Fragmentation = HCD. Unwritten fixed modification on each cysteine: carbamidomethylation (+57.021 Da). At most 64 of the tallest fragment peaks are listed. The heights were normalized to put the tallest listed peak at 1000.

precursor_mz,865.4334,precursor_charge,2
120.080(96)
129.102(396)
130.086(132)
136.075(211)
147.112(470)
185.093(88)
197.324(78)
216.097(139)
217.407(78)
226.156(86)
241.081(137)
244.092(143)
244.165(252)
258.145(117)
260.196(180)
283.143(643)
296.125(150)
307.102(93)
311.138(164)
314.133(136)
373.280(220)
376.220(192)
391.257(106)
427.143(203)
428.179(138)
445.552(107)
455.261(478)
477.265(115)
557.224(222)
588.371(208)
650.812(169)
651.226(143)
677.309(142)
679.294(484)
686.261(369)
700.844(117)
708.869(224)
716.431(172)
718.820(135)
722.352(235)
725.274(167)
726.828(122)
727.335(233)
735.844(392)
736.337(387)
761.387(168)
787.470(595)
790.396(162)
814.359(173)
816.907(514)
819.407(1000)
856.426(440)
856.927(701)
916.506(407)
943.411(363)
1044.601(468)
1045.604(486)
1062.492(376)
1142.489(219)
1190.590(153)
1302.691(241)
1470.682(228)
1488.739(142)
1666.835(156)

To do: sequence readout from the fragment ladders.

The precursor m/z of 865.4334 at charge 2+ translates to a neutral mass of 1728.852 Da.

y ions in order from the C-terminus, measured from water plus a proton (19.018):
y1 147.112: +128.094 = K
y2 260.196: +113.084 = L/I
y3 373.280: +113.084 = L/I
y5 588.371: +215.091 = maybe N + T, or Q + S; order not shown
y6 716.431: +128.060 = Q
y7 787.470: +71.039 = A
y8 916.506: +129.036 = E
y9 1044.601: +128.095 = K
y11 1302.691: +258.090 = maybe E + E
Taking the last y ion from MH+ leaves 427.17 = unidentified residues

b series, read from the N-terminus, starting from a proton (1.007):
b2 185.093: +184.086 = maybe P + S; order not shown
b3 314.133: +129.040 = E
b4 428.179: +114.046 = N
b5 557.224: +129.045 = E
b6 686.261: +129.037 = E
b7 814.359: +128.098 = K
b8 943.411: +129.052 = E
b10 1142.489: +199.078 = maybe A + Q; order not shown
b? 1470.682: +328.193 = unidentified residues
Final b -> MH+ less water: 241.17 = maybe K + L/I; order not shown

From these steps alone: <gap 184.086>ENEEKEAQ<gap 215.091>LLK. Any L could be I.

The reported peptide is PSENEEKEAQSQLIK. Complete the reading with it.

184.086: PS, 184.085 by calculation
215.091: SQ, 215.091 by calculation
Total: 1728.853 Da calculated, 1728.852 Da from the precursor.

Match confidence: confident
Peak assignments: [(129.10, "y1-H2O"), (130.09, "y1-NH3"), (147.11, "y1"), (185.09, "b2"), (216.10, "internal QS"), (244.09, "internal EN"), (258.15, "internal EK"), (260.20, "y2"), (296.13, "b3-H2O"), (314.13, "b3"), (373.28, "y3"), (428.18, "b4"), (557.22, "b5"), (588.37, "y5"), (679.29, "b12++"), (686.26, "b6"), (708.87, "y12++"), (716.43, "y6"), (726.83, "b13-H2O++"), (727.34, "b13-NH3++"), (735.84, "b13++"), (787.47, "y7"), (814.36, "b7"), (816.91, "y14++"), (856.43, "p-H2O++"), (856.93, "p-NH3++"), (916.51, "y8"), (943.41, "b8"), (1044.60, "y9"), (1045.60, "y9 M+1"), (1142.49, "b10"), (1302.69, "y11"), (1470.68, "b13")]